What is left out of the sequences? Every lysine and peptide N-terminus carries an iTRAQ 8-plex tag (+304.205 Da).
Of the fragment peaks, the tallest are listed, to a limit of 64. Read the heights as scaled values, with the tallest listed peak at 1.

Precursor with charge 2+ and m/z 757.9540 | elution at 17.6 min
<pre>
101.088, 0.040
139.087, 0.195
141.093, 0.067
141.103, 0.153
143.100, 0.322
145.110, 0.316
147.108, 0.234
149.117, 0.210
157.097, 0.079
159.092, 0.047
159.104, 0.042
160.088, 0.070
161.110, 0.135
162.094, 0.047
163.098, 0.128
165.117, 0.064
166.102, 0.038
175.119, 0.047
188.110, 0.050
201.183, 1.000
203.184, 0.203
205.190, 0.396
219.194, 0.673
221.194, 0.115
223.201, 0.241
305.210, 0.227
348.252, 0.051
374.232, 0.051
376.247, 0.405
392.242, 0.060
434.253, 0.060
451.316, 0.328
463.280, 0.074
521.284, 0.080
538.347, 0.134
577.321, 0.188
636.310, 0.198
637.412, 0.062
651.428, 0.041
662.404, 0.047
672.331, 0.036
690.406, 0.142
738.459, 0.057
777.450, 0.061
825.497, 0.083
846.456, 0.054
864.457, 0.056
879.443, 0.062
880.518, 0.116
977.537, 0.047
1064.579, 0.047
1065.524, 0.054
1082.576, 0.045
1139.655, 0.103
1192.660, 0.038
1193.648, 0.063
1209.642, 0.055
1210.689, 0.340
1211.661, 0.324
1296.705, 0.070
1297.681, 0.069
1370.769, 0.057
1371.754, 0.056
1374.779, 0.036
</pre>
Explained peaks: 451.32 is y1, 538.35 is y2, 651.43 is y3, 738.46 is y4, 825.50 is y5, 1139.66 is y8, 376.25 is b1, 463.28 is b2, 577.32 is b3, 690.41 is b4, 777.45 is b5, 864.46 is b6, 977.54 is b7, 1064.58 is b8, 846.46 is b6-H2O, 348.25 is a1, 305.21 is tag ion
Putative peptide: ASNLSSLSK (confidence 99%)
Modifications: only the fixed ones | Elemental formula: C51[13C]14H115N17[15N]2O21 | Explained intensity: 23% | Backbone bonds with an ion: 8 of 8 | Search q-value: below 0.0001 | Neutral mass: 1513.893 Da

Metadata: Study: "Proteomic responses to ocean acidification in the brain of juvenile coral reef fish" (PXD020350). The sample was taken from Acanthochromis polyacanthus. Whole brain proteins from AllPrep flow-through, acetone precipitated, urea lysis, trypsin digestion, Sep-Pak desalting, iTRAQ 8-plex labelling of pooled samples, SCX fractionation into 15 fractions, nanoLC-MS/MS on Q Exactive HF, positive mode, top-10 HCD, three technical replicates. Experimental condition: material: whole brain; time: juvenile, 5 weeks old; extract: protein, tryptic peptides, SCX fractionated; mixed channels: control and elevated CO2 (short-term, long-term, inter-generational) for sensitive and tolerant parental phenotypes. The proteins underwent trypsin digestion. Acquisition instrument: Q Exactive HF.